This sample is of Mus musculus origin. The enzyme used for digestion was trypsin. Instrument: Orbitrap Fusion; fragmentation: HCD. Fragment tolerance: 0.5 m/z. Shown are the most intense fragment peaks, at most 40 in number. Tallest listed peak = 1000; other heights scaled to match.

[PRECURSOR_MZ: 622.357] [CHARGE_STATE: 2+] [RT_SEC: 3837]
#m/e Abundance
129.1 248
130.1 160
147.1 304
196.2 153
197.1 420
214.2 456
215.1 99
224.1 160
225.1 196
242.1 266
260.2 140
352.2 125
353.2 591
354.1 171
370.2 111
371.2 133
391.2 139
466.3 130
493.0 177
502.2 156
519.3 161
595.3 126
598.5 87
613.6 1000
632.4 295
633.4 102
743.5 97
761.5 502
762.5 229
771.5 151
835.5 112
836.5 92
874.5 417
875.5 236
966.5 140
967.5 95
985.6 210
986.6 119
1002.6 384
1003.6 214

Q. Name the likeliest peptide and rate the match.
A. QLQIELQMIK (confidence 99%)

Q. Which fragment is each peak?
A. 129.1: y1-H2O; 147.1: y1; 214.2: a2; 224.1: b2-H2O; 225.1: b2-NH3; 242.1: b2; 260.2: y2; 352.2: b3-H2O; 353.2: b3-NH3; 354.1: b3-NH3 isotope; 370.2: b3; 391.2: y3; 466.3: b4-NH3; 502.2: y4-NH3 or y8++; 519.3: y4; 595.3: b5-NH3; 613.6: precursor-H2O++; 632.4: y5; 633.4: y5 isotope; 743.5: y6-H2O; 761.5: y6; 762.5: y6 isotope; 835.5: b7-H2O; 874.5: y7; 875.5: y7 isotope; 966.5: b8-H2O; 985.6: y8-NH3; 986.6: y8-NH3 isotope; 1002.6: y8; 1003.6: y8 isotope

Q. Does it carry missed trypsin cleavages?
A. None present.

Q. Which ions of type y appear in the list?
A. y1, y2, y3, y4, y5, y6, y7 and y8.

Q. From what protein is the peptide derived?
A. Protein Daple (Ccdc88c, Q6VGS5), residues 987 to 996 (shared; other genes: 1).